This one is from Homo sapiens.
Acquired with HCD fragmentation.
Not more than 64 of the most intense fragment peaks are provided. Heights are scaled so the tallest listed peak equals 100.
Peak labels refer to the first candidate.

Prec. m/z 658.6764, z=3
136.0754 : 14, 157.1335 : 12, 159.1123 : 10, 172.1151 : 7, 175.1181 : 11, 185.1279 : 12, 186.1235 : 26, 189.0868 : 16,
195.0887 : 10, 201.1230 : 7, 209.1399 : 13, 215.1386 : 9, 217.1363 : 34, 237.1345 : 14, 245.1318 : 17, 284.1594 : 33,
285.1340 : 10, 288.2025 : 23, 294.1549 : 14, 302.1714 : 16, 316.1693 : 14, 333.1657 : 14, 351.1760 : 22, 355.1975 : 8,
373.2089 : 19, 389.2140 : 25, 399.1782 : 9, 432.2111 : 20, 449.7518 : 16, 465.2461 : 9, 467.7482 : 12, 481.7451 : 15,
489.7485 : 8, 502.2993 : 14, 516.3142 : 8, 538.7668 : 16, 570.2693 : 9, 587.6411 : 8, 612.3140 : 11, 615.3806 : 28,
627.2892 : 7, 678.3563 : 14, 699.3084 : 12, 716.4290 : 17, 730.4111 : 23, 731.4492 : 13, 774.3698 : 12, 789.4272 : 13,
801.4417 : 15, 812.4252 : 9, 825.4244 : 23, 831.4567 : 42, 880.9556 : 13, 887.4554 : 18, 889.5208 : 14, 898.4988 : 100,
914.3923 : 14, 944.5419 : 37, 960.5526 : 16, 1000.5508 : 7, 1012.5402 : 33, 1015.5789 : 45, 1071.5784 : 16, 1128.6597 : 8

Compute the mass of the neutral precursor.
1973.007 Da, the result of (m/z minus 1.00728) times 3.

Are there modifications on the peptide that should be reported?
No reportable modification.

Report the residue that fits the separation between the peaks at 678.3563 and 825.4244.
The residue matching the gap of 147.0681 is phenylalanine (F), residue mass 147.0684.

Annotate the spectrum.
- y1 +R, 175.1181
- y2 +I, 288.2025
- y4 +VE, 516.3142
- y5 +V, 615.3806
- y6 +D, 730.4111
- y7 +A, 801.4417
- y8 +P, 898.4988
- y8^2+, 449.7518
- y9 +N, 1012.5402
- y14^2+, 812.4252
- y15^2+ +H, 880.9556
- y15^3+, 587.6411
- b3 +NVH, 351.1760
- b6 +VID, 678.3563
- b7 +F, 825.4244
- b8^2+ +H, 481.7451
- b9^2+ +N, 538.7668
- b3-H2O, 333.1657
- a2, 186.1235
- int(FHN), 399.1782
- int(HVID), 465.2461

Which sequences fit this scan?
1. NVHVIDFHNPADVVEIR: very high